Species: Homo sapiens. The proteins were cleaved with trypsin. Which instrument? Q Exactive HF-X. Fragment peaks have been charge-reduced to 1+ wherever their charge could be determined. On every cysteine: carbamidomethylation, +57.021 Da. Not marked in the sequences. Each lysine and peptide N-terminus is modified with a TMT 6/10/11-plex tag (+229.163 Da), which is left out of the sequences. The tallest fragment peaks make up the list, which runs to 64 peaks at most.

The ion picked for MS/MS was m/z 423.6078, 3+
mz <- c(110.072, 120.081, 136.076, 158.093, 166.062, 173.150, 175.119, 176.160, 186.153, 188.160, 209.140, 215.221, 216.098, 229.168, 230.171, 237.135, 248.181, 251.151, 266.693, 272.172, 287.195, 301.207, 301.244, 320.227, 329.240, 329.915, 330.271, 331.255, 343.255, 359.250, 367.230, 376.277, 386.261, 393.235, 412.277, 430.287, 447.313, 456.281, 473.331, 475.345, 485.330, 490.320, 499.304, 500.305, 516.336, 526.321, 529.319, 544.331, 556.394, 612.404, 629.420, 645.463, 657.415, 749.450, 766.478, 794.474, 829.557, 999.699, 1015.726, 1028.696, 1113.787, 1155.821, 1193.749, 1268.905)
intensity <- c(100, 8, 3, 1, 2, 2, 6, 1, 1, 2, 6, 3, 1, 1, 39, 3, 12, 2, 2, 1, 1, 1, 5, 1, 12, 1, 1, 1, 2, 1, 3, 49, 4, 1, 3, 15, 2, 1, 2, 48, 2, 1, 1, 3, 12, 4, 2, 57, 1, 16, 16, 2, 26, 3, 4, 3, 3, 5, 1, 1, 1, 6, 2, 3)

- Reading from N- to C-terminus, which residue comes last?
  Lysine (K)

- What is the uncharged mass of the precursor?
  That works out to 1267.802 Da: (m/z − 1.00728) × 3.

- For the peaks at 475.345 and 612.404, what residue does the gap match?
  Gap of 137.059 observed, consistent with residue mass 137.059 for histidine (H).

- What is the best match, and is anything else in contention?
  VTNLHVK 98%

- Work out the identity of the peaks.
  376.277 (y1); 475.345 (y2); 612.404 (y3); 329.240 (b1); 430.287 (b2); 544.331 (b3); 657.415 (b4); 794.474 (b5); 359.250 (y1-NH3); 412.277 (b2-H2O); 526.321 (b3-H2O); 301.244 (a1); 516.336 (a3); 629.420 (a4); 766.478 (a5); 209.140 (int(HV-CO)); 216.098 (int(TN)); 237.135 (int(HV)); 251.151 (int(LH)); 110.072 (immonium H); 230.171 (tag ion)

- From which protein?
  Nuclear apoptosis-inducing factor 1 (NAIF1, Q69YI7), residues 235 to 241.

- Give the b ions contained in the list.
  b1, b2, b3, b4 and b5.

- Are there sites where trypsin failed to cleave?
  Missed cleavages: none.

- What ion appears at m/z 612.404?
  The peak at m/z 612.404 is y3: the last 3 residues (HVK), charge 1+.